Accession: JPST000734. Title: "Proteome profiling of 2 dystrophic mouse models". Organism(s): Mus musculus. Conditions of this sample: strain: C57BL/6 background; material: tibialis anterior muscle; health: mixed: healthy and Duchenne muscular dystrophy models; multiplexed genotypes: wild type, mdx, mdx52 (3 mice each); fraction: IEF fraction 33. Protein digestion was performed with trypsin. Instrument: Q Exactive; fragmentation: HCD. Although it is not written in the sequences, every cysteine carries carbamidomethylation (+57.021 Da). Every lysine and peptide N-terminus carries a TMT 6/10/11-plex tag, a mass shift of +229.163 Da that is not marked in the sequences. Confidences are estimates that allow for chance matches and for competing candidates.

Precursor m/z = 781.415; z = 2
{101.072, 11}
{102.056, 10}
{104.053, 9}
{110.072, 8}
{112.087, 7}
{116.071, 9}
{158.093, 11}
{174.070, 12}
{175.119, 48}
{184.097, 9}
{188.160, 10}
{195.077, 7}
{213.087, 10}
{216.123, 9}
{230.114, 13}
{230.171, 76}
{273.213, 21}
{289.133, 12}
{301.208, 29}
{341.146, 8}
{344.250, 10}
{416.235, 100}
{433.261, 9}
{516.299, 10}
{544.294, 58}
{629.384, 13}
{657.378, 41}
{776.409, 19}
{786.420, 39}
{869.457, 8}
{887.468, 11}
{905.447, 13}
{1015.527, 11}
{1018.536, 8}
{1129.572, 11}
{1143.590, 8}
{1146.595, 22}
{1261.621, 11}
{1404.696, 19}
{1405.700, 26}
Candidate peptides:
- ADQIETQQLMR [99%]
Mods: only the fixed ones
Formula: C62[13C]4H113N18[15N]O22S
Intensity explained: 81%
Bonds covered: 9 of 10
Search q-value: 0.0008
Observed mass: 1560.815 Da
Stretches of unproven order: L9-M10
Fragment assignments: 101.072: Imm-Q, 102.056: Imm-E, 104.053: Imm-M, 112.087: Imm-R-NH3, 158.093: y1-NH3, 175.119: y1, 230.114: int TQ, 230.171: cleaved tag, 273.213: a1, 289.133: y2-NH3, 301.208: b1, 416.235: b2, 516.299: a3, 544.294: b3, 629.384: a4, 657.378: b4, 776.409: y6, 786.420: b5, 869.457: b6-H2O, 887.468: b6, 905.447: y7, 1015.527: b7, 1018.536: y8, 1129.572: y9-NH3, 1143.590: b8, 1146.595: y9, 1261.621: y10